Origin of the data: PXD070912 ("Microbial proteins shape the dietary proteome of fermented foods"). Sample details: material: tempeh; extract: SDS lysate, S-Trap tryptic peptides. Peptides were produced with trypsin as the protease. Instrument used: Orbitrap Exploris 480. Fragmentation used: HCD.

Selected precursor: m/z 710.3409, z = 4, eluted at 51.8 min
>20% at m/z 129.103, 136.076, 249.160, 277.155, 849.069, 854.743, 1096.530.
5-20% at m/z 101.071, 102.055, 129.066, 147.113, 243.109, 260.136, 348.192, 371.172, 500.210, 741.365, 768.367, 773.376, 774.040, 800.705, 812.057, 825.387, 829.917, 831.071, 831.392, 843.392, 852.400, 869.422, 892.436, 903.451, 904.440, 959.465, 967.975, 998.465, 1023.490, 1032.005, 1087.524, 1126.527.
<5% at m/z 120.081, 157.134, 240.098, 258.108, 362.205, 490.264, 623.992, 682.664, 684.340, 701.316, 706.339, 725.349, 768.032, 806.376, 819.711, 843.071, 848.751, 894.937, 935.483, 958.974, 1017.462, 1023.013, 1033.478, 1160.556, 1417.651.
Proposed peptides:
#1 YLAGNQEQEFLKYQQEQGGHQSQK	99%
Modifications: none
Molecular formula: C123H184N36O42
Calculated mass: 2837.3369 Da
Precursor error: -0.8 ppm
Explained intensity: 82%
Bonds covered: 20 of 23
Cleavage: one end was not made by the enzyme
Ions assigned: 147.113: y1; 362.205: y3; 490.264: y4; 684.340: y6; 741.365: y7; 869.422: y8; 998.465: y9; 1126.527: y10; 1417.651: y12; 773.376: y13++; 829.917: y14++; 903.451: y15++; 967.975: y16++; 1032.005: y17++; 1096.530: y18++; 1160.556: y19++; 774.040: y19+++; 812.057: y20+++; 831.071: y21+++; 854.743: y22+++; 892.436: y23+++; 277.155: b2; 348.192: b3; 129.103: y1-H2O; 852.400: y8-NH3; 894.937: y15-NH3++; 958.974: y16-H2O++; 959.465: y16-NH3++; 1023.013: y17-H2O++; 1023.490: y17-NH3++; 1087.524: y18-H2O++; 249.160: a2; 129.066: AG internal; 240.098: QE-H2O internal; 243.109: NQ internal; 258.108: QE internal; 371.172: AGNQ internal; 500.210: NQEQ internal; 101.071: imm(Q); 102.055: imm(E); 120.081: imm(F); 136.076: imm(Y)